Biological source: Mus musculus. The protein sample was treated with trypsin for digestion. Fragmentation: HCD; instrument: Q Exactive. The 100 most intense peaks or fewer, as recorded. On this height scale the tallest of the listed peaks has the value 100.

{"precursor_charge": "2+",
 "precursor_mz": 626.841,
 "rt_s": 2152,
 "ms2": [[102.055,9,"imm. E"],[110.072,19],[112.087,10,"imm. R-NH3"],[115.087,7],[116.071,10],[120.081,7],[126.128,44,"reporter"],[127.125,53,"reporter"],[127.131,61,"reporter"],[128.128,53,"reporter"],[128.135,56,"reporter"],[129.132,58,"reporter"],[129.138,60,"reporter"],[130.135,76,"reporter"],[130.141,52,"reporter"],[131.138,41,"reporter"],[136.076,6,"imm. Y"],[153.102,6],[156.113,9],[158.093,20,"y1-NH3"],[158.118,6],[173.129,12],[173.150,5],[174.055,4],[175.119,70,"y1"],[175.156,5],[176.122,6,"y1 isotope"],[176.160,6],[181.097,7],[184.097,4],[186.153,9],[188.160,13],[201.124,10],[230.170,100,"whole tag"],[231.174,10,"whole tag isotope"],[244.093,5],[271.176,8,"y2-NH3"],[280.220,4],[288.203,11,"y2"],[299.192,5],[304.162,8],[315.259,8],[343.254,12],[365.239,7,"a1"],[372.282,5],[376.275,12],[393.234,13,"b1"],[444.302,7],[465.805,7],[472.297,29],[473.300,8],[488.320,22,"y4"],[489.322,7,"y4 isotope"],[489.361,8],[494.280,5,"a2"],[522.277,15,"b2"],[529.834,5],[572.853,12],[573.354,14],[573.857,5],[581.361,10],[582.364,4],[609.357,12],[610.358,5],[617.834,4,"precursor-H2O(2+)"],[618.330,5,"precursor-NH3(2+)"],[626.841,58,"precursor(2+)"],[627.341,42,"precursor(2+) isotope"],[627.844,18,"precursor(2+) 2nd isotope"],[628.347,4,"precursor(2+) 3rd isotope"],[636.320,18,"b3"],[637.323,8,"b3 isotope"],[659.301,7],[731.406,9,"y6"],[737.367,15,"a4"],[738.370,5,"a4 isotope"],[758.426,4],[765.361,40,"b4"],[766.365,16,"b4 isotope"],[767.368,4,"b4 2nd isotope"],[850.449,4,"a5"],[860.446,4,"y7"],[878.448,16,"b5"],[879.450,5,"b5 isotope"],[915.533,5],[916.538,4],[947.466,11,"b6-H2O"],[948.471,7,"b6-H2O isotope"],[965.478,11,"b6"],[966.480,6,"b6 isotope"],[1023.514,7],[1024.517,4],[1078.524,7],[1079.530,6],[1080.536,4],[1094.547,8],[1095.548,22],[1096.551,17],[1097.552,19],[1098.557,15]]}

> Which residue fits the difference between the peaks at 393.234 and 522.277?
Measured gap 129.043 versus residue mass 129.043: a match to glutamate (E).

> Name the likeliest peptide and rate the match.
1) (tmt)-YENELSLR	0.99

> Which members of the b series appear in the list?
b1, b2, b3, b4, b5 and b6.

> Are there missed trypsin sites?
None.

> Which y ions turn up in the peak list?
y1, y2, y4, y6 and y7.